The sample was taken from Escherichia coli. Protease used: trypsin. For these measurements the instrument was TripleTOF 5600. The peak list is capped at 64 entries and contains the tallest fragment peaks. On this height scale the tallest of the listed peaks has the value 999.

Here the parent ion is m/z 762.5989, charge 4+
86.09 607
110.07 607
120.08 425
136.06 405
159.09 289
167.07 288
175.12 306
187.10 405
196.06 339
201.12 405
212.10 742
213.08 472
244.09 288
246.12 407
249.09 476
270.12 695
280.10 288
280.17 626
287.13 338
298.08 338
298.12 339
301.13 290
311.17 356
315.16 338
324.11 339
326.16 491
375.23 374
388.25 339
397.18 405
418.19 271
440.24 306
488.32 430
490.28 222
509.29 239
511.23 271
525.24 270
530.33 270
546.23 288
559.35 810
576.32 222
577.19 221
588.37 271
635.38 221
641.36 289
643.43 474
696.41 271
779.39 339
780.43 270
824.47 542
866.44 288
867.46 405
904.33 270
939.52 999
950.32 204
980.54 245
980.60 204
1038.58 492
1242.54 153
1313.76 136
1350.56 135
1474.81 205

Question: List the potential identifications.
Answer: {"(-17.03)-QWVNMQDDYHC(+57.02)IYC(+57.02)IVDQHAITVR": 0.99}

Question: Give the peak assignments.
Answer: 86.09 -> immonium L/I; 159.09 -> immonium W; 175.12 -> y1; 270.12 -> a2; 280.10 -> b2-18; 298.12 -> b2; 375.23 -> y3; 397.18 -> b3; 488.32 -> y4; 511.23 -> b4; 559.35 -> y5; 576.32 -> y10(2+); 696.41 -> y6; 824.47 -> y7; 939.52 -> y8; 1038.58 -> y9

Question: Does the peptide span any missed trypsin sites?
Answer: None present.

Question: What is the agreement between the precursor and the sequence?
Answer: Referenced to the computed m/z of 762.5954, the error is +4.6 ppm.